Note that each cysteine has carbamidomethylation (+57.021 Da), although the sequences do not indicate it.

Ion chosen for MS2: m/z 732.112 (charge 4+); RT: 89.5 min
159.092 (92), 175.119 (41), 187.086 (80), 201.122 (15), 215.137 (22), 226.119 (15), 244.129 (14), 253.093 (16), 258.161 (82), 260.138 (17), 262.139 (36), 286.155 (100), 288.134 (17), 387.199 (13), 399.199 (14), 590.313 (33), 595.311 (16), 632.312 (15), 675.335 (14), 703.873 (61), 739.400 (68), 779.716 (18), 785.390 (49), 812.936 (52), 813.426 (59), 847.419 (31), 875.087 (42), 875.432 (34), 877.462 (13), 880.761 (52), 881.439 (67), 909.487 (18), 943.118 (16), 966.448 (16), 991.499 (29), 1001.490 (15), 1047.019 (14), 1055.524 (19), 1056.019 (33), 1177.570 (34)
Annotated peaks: 262.139 (y2), 399.199 (y3), 909.487 (y9), 590.313 (y11^2+), 703.873 (y13^2+), 739.400 (y14^2+), 812.936 (y15^2+), 1055.524 (y20^2+), 880.761 (y24^3+), 286.155 (b2), 387.199 (b3), 244.129 (y2-H2O), 1047.019 (y20-NH3^2+), 258.161 (a2), 253.093 (HD internal), 260.138 (WT-CO internal), 288.134 (WT internal), 159.092 (imm W), 1056.019 (y20^2+ 13C)
Rank 1: VWTWDKENGGQFANINRPIAGATHDK (0.90)
Modified residues: none | Molecular formula: C130H193N39O39 | Calculated mass: 2924.4318 Da | Cleavages seen: 10 of 25 | Measured neutral mass: 2924.419 Da

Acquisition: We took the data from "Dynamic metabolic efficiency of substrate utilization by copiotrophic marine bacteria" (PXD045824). The study covers Alteromonas macleodii and Ruegeria pomeroyi DSS-3. Sample conditions: strain: DSS-3; material: cells; medium: acetate. Digestion enzyme: trypsin. Acquisition was done on Orbitrap Fusion.